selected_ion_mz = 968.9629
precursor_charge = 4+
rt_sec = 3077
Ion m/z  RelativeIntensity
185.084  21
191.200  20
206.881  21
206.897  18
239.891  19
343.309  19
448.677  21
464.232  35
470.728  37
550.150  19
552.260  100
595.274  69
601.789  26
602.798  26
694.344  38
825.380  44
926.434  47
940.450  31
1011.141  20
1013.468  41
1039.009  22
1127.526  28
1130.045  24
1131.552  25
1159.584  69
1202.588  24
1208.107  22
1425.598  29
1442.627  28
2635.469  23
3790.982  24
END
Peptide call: none found
Precursor neutral mass: 3871.822 Da

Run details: Protease for the digest: trypsin. These are HCD spectra acquired on Orbitrap Exploris 480.